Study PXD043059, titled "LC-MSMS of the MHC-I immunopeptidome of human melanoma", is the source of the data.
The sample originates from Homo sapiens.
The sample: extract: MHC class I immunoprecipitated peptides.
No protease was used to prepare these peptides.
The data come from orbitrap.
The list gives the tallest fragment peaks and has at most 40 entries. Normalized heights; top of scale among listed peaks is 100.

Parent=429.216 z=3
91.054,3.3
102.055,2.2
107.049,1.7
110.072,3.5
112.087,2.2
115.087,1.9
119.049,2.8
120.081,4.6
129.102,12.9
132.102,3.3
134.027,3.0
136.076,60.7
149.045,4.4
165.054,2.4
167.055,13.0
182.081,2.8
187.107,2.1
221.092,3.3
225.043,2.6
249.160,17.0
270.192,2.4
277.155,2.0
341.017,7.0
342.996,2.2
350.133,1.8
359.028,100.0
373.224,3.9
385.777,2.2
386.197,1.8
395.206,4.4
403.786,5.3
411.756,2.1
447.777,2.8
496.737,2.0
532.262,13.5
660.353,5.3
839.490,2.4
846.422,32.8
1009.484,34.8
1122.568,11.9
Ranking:
  YLYGEKHRGY - 99%
Modifications: none
Molecular formula: C60H84N16O16
Theoretical neutral mass: 1284.6251 Da
Measured neutral mass: 1284.626 Da
Order not fixed by the main ion series: G4-E5, R8-G9
Matched peaks:
102.055 → imm E
110.072 → imm H
112.087 → imm R-NH3
136.076 → imm Y
182.081 → y1
221.092 → y2-H2O
249.160 → a2
277.155 → b2
350.133 → internal YGE
386.197 → y6-H2O 2+
395.206 → y3
496.737 → y8-NH3 2+
532.262 → y4
660.353 → y5
846.422 → y7
1009.484 → y8
1122.568 → y9